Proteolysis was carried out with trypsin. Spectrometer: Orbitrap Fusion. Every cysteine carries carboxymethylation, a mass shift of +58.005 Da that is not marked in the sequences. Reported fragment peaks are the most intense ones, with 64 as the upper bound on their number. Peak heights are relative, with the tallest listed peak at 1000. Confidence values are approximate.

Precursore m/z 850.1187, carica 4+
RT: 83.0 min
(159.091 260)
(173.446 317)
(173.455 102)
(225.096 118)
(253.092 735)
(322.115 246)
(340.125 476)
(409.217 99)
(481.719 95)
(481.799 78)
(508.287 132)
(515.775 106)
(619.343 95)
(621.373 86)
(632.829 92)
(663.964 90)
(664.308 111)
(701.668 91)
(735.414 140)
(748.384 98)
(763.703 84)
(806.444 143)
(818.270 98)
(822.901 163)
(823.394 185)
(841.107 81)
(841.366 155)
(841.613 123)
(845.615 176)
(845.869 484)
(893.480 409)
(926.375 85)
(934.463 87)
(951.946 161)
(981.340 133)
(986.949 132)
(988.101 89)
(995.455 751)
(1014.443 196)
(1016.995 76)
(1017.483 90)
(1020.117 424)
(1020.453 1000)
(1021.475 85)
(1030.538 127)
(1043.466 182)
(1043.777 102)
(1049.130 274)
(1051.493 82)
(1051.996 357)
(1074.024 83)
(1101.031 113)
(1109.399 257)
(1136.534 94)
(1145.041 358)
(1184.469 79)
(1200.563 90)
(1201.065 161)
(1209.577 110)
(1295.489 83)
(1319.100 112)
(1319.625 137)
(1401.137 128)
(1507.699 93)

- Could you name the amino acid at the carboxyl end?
  R (arginine).

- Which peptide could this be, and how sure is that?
  1) DHSPCYGYQWLSEEHQDAYHSANLVFSR (0.99)

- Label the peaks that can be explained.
  409.217 = y3 +FSR, 508.287 = y4 +V, 621.373 = y5 +L, 735.414 = y6 +N, 806.444 = y7 +A, 893.480 = y8 +S, 1030.538 = y9 +H, 515.775 = y9 2+, 632.829 = y11 2+ +AY, 1507.699 = y13 +QD, 822.901 = y14 2+ +H, 951.946 = y16 2+ +EE, 995.455 = y17 2+ +S, 663.964 = y17 3+, 1051.996 = y18 2+ +L, 701.668 = y18 3+, 1145.041 = y19 2+ +W, 763.703 = y19 3+, 1319.100 = y22 2+ +GYQ, 1020.117 = y25 3+ +PCY, 1049.130 = y26 3+ +S, 253.092 = b2 +DH, 340.125 = b3 +S, 818.270 = b7, 981.340 = b8 +Y, 1109.399 = b9 +Q, 1295.489 = b10 +W, 1184.469 = b19 2+, 926.375 = b23 3+, 986.949 = y17-NH3 2+, 1043.466 = y18-NH3 2+, 1136.534 = y19-NH3 2+, 1200.563 = y20-NH3 2+, 322.115 = b3-H2O, 225.096 = a2, 845.615 = precursor-H2O 4+, 845.869 = precursor-NH3 4+, 159.091 = imm. W, 1020.453 = y25 3+ 13C, 1201.065 = y20-NH3 2+ 13C

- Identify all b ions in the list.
  b2, b3, b7, b8, b9, b10, b19 and b23.

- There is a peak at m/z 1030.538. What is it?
  You are looking at y9 at m/z 1030.538, which corresponds to the last 9 residues (HSANLVFSR), charge 1+.